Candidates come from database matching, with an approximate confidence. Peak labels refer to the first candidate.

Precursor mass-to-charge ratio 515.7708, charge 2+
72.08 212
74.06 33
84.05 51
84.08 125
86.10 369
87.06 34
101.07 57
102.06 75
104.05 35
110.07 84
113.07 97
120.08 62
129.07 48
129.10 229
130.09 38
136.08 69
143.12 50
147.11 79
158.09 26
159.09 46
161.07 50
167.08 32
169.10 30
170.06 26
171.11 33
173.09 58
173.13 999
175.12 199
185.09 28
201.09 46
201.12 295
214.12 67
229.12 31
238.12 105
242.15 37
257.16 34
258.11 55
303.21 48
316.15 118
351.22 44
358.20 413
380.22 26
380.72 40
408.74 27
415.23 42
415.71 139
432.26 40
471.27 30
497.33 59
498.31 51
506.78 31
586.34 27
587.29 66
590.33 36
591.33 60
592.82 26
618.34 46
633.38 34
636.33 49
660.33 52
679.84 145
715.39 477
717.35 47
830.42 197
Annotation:
* 84.05 = imm E-H2O
* 84.08 = imm K-NH3
* 86.10 = imm L/I
* 102.06 = imm E
* 129.10 = y1-H2O
* 130.09 = y1-NH3
* 147.11 = y1
* 159.09 = imm W
* 173.13 = a2
* 201.12 = b2
* 229.12 = internal-ID
* 303.21 = y2
* 316.15 = b3
* 358.20 = y5++
* 415.23 = y3-NH3
* 415.71 = y6++
* 432.26 = y3
* 618.34 = y4
* 715.39 = y5
* 830.42 = y6
Potential peptides:
* SIDPWERK - 99%
Elemental formula: C46H71N13O14 | Monoisotopic mass: 1029.5243 Da | Cleavages seen: 6 of 7 | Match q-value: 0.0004 | Protein: Dual specificity protein kinase TTK (TTK, P33981)

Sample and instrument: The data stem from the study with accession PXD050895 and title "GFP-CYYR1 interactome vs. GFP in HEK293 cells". Species: Homo sapiens. The sample: strain: HEK293; material: cell lysate; extract: GFP-Trap affinity pull-down. Enzymatic digestion was performed using trypsin. Mass spectrometer Q Exactive HF-X, fragmentation HCD.